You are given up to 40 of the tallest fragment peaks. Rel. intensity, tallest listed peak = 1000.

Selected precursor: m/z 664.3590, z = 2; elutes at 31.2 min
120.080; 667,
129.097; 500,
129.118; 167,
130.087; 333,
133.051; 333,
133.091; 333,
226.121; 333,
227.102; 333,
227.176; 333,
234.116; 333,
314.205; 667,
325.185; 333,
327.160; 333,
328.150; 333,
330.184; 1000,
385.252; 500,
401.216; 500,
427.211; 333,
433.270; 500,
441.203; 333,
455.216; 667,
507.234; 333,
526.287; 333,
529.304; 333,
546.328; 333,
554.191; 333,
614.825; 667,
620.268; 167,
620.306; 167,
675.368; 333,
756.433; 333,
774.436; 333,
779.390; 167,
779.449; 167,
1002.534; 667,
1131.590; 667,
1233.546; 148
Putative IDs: {"VPEDLVEAITNK": "confident, 99%"}
Molecular formula: C58H98N14O21; Share of listed intensity explained: 27%; Backbone bonds with an ion: 6 of 11; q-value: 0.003; Organism: Cicer arietinum; Stretches of unproven order: E3-D4, A8-K12
Peak annotations: y1-17 130.087 | b4 441.203 | int PEDL 455.216 | y5-17 529.304 | y5 546.328 | y11^2 614.825 | y6 675.368 | y7 774.436 | y10 1131.590

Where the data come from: The sample was taken from Cicer arietinum. Recorded for this sample: material: seed; extract: TiO2 phosphopeptide enrichment. Digestion: trypsin. Which instrument? TripleTOF 6600.